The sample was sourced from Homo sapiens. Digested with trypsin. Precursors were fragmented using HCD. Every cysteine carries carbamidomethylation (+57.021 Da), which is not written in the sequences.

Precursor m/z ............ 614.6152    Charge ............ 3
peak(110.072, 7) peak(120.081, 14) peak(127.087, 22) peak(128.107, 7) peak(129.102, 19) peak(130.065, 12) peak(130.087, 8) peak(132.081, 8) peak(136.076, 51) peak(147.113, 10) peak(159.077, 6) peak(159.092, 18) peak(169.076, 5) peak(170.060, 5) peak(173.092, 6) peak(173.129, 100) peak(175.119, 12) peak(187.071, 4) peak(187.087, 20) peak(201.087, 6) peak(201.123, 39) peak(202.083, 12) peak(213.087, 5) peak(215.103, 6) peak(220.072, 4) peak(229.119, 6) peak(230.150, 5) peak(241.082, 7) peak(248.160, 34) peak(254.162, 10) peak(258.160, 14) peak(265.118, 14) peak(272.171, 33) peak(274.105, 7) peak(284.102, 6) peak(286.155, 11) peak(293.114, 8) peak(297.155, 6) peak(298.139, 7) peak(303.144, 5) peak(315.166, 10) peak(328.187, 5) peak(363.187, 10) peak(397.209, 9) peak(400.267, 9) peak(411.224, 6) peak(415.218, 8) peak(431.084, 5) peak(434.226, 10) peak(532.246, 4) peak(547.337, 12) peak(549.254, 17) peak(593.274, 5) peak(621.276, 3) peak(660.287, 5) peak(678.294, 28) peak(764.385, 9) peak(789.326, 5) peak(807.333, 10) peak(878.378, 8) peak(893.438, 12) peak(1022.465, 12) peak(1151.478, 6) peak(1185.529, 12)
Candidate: SIVDLYTGN(deam)AEEDADTK 98%
PTMs: deamidation on N9; Elemental formula: C77H120N18O34; Monoisotopic mass: 1840.8214 Da; Precursor error: +1.3 ppm; Protein match: ERO1-like protein beta (ERO1B, Q86YB8); Species: Homo sapiens; Precursor neutral mass: 1840.824 Da; Residues the ladder does not order: S1-I2, V3-D4, L5-Y6, T7-N9
Assignments: 147.113 y1, 248.160 y2, 363.187 y3, 434.226 y4, 549.254 y5, 678.294 y6, 807.333 y7, 878.378 y8, 1151.478 y11, 201.123 b2, 415.218 b4, 129.102 y1-H2O, 130.087 y1-NH3, 230.150 y2-H2O, 173.092 y3-H2O++, 660.287 y6-H2O, 789.326 y7-H2O, 397.209 b4-H2O, 173.129 a2, 159.077 internal TG, 187.071 internal N(deam)A, 201.087 internal AE, 215.103 internal VD, 229.119 internal DL, 265.118 internal YT, 274.105 internal TGN(deam), 328.187 internal IVD, 136.076 immonium Y